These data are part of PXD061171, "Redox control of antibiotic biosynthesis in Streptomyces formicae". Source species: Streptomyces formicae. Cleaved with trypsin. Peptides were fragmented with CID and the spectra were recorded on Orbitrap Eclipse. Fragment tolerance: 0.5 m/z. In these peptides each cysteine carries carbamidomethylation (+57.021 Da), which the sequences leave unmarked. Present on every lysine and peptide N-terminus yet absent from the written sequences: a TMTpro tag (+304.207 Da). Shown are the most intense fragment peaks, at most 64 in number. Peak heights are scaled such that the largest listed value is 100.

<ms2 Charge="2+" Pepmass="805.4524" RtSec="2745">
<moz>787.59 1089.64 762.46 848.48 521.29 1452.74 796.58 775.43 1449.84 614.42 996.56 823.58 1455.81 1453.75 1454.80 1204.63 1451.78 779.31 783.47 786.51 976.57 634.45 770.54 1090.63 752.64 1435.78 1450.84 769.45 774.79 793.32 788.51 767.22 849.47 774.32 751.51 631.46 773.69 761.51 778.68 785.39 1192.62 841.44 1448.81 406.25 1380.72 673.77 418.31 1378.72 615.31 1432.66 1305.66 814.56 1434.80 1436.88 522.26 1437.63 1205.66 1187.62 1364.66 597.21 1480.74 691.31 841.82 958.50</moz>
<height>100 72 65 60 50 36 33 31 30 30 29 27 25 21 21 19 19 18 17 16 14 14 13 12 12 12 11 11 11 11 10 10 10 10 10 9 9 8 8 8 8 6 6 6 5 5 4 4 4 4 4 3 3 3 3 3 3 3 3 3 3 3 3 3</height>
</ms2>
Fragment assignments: b1 (406.25) | y4 (418.31) | b2 (521.29) | b2 iso1 (522.26) | y6 (614.42) | y6 iso1 (615.31) | b3 (634.45) | y7 (751.51) | b4 (762.46) | p-H2O(2+) (796.58) | b5-H2O (841.44) | y8 (848.48) | y8 iso1 (849.47) | y9-H2O (958.50) | y9 (976.57) | b6 (996.56) | y10 (1089.64) | y10 iso1 (1090.63) | y11-NH3 (1187.62) | b8 (1192.62) | y11 (1204.63) | y11 iso1 (1205.66) | b10 (1364.66) | b11 (1435.78) | b11 iso1 (1436.88)
Sequences that fit:
* TDLQPHPVTAAR (confidence 0.99)
PTMs: only the fixed ones | Elemental formula: C64[13C]7H117N19[15N]2O21 | Mass error: -0.4 ppm | Intensity explained: 46% | Protein match: Tricorn protease homolog (KY5_2665c, A0A291Q885) | Residues: 282-293 | Protein's organism: Streptomyces formicae | Measured neutral mass: 1608.890 Da | Order not shown by the fragments: P7-V8, T9-A10